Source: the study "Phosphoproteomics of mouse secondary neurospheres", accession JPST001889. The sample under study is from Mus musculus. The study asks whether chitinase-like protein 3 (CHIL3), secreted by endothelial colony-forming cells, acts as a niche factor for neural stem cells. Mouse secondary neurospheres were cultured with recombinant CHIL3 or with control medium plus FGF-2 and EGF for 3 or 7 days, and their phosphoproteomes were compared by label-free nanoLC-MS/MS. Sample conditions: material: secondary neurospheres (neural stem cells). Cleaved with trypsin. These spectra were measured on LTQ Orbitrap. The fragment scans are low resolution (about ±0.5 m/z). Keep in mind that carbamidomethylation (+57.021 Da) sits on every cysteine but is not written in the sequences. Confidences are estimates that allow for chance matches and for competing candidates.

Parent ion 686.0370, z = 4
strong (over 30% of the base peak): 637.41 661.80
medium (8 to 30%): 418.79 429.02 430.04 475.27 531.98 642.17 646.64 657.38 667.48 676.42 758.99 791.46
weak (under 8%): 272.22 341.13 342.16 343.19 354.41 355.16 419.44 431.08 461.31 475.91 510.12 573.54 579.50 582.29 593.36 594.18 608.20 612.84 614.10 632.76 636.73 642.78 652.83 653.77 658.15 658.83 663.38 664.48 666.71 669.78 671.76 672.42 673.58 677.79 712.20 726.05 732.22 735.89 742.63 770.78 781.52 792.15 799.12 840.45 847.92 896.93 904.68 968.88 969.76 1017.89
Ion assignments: 272.22 y2+ | 341.13 y3-H3PO4+ | 418.79 b8++ | 475.27 b9++ | 531.98 b10++ | 637.41 b12-H2O++ | 642.17 y10++ | 646.64 b12++ | 661.80 parent-H3PO4++++ | 791.46 y13-H3PO4++ or b21-H3PO4+++ | 840.45 y13++ | 896.93 y14++
Match: ARVDHGAEIITQS[Phospho]PS[Phospho]RS[Phospho]SVAS[Phospho]PR
Conf.: long shot, 30%
Next best: ARVDHGAEIITQS[Phospho]PS[Phospho]RSS[Phospho]VAS[Phospho]PR - long shot, 25%; ARVDHGAEIITQS[Phospho]PSRS[Phospho]S[Phospho]VAS[Phospho]PR - long shot, 20%; ARVDHGAEIITQS[Phospho]PS[Phospho]RS[Phospho]S[Phospho]VASPR - long shot, 20%
Source protein: Microtubule-associated protein 2 (Map2, P20357)
Taxon: Mus musculus
Observed mass: 2740.119 Da